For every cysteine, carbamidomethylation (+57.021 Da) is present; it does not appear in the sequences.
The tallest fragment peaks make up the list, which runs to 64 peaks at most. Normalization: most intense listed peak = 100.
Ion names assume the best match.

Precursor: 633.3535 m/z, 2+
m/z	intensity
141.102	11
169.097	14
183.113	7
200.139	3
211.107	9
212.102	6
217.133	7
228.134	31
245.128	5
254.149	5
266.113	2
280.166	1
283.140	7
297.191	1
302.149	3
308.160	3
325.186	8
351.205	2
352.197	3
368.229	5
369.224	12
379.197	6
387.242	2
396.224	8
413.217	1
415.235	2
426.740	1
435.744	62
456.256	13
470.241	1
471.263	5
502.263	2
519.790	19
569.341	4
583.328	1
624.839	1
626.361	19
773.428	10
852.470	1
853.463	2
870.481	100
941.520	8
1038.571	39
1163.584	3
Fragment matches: y3 +PPR (369.22), y4 +S (456.26), y5 +L (569.34), y6 +G (626.36), y7 +F (773.43), y8 +P (870.48), y8^2 (435.74), y9 +A (941.52), y9^2 (471.26), y10 +P (1038.57), y10^2 (519.79), b2 +LN (228.13), b3 +P (325.19), b4 +A (396.22), y3-NH3 (352.20), y8-H2O (852.47), y8-NH3 (853.46), y8-H2O^2 (426.74), b2-NH3 (211.11), b3-NH3 (308.16), b4-NH3 (379.20), a2 (200.14), a3 (297.19), a4 (368.23), precursor-NH3^2 (624.84), int PA-CO (141.10), int PA (169.10), int NP (212.10), int PF-CO (217.13), int PF (245.13), int NPA (283.14), int PFG (302.15), int PAPF (413.22), int PFGL (415.24), int PAPFG (470.24), int PFGLS (502.26)
Sequences that fit:
* LNPAPFGLSPPR (99%)
Chemical formula: C59H92N16O15 | Matched intensity: 95% | Backbone bonds with an ion: 8 of 11 | Source protein: Zinc finger protein 414 (ZNF414, Q96IQ9) | Residues: 257-268 | Neutral mass: 1264.692 Da

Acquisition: Species of origin: Homo sapiens. Fragmentation | HCD.